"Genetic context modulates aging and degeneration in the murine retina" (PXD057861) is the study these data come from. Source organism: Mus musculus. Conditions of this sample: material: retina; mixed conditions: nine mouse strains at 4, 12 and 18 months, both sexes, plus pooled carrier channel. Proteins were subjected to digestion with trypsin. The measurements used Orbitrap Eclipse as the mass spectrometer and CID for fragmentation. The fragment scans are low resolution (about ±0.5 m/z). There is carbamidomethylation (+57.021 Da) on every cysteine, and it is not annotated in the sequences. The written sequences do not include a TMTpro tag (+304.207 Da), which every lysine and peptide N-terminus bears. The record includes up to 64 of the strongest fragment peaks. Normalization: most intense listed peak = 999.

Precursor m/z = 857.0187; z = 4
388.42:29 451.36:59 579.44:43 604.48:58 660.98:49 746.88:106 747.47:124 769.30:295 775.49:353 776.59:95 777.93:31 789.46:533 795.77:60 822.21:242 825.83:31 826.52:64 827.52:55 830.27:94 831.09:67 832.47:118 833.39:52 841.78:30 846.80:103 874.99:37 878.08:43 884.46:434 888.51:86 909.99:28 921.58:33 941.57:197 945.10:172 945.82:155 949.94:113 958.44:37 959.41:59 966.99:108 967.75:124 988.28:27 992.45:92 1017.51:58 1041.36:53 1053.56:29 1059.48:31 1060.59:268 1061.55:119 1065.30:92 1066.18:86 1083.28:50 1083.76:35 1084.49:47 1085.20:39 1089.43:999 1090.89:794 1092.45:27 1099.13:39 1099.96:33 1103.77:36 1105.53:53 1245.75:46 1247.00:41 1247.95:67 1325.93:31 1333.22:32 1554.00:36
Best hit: ALDIDLDKPLADSEKLPVQK
Confidence in the match: 99%
Formula: C130[13C]28H266N28[15N]8O45
Calculated mass: 3424.0335 Da
Error: +3.6 ppm
Explained intensity: 47%
Measured neutral mass: 3424.046 Da
Stretches of unproven order: A1-D3, I4-D5, L6-D7, P9-A11, S13-E14, P17-V18
Peaks accounted for: 451.36 [y1 +K], 579.44 [y2 +Q], 775.49 [y4 +PV], 388.42 [y4++], 888.51 [y5 +L], 660.98 [y6++ +K], 769.30 [y8++ +SE], 826.52 [y9++ +D], 966.99 [y12++ +PLA], 789.46 [y13+++ +K], 941.57 [y17+++], 604.48 [b3 +ALD], 832.47 [b5 +ID], 1060.59 [b7 +LD], 746.88 [b8++ +K], 945.10 [b12++], 846.80 [b15+++ +SEK], 1325.93 [b16++ +L], 884.46 [b16+++], 949.94 [b18+++ +PV], 992.45 [b19+++ +Q], 776.59 [y4 13C], 833.39 [b5 13C], 1061.55 [b7 13C]